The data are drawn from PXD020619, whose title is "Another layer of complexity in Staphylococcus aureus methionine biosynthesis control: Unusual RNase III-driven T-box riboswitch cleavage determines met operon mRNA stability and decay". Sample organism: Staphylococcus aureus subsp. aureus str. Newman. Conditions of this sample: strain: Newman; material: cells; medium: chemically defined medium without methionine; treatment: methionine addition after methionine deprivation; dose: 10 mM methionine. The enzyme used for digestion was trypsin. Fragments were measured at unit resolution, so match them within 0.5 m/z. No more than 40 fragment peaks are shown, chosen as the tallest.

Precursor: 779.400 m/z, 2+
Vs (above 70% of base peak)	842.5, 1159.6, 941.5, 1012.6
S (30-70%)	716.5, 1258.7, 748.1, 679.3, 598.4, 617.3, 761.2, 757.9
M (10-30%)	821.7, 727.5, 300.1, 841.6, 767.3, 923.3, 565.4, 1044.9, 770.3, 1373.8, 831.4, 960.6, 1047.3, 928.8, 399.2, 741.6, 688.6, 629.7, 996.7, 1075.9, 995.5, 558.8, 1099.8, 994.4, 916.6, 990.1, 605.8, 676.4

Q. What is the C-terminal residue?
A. R = arginine.

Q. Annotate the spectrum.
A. b2 (300.1); b3 (399.2); y5 (598.4); b5 (617.3); b6 (716.5); y6 (727.5); precursor-H2O^2+ (770.3); b7 (831.4); y7 (842.5); y8 (941.5); b8 (960.6); y9-NH3 (995.5); y9 (1012.6); y10 (1159.6); y11 (1258.7); b12 (1373.8)

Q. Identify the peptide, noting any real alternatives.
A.
#1 IWVFAVDEGNEIR[+10.0083] (99%)

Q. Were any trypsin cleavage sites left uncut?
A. There are none.

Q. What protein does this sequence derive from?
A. RecJ-like phosphoesterase (NWMN_1598, A0A0H3K906), residues 252 to 264.